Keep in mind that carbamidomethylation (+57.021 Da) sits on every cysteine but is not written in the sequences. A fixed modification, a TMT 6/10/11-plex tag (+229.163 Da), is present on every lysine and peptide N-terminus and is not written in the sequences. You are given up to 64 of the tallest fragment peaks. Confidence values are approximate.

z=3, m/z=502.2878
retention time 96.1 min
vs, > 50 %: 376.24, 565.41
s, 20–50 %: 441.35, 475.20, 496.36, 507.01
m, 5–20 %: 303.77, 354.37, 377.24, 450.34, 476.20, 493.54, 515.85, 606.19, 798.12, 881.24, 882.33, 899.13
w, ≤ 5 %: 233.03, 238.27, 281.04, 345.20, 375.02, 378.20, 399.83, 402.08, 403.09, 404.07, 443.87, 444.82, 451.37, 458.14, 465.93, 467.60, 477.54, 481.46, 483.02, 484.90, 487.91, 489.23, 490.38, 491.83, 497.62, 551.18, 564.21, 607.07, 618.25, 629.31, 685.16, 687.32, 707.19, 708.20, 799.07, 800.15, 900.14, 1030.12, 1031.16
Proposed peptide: EYYITMVK
Reliability: 99%
Mods: only the fixed ones
Chemical formula: C65[13C]8H115N11[15N]2O18S
Mass error: +0.2 ppm
Bond coverage: 5 of 7
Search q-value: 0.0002
Residues whose order the peaks leave open: E1-Y3
Assigned peaks: 303.77 y3^2 | 354.37 y4^2 | 376.24 y1 | 377.24 y1 isotope | 399.83 b4^2 | 441.35 b5-H2O^2 | 450.34 b5^2 | 475.20 y2 | 476.20 y2 isotope | 496.36 parent-H2O^3 | 507.01 b6-H2O^2 or b6-NH3^2 | 515.85 b6^2 | 565.41 b7^2 | 606.19 y3 | 607.07 y3 isotope | 685.16 b3 | 707.19 y4 | 708.20 y4 isotope | 798.12 b4 | 799.07 b4 isotope | 881.24 b5-H2O | 899.13 b5 | 900.14 b5 isotope

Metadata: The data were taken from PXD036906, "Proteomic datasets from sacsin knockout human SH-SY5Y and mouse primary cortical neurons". organism=Mus musculus. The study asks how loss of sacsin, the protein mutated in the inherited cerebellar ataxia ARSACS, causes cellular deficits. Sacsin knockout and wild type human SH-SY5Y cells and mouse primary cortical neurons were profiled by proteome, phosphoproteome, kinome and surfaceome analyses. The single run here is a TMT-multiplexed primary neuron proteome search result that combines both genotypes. Enzyme used for proteolysis: trypsin. The experiment used CID for fragmentation. MS2 resolution: low (0.5 m/z tolerance).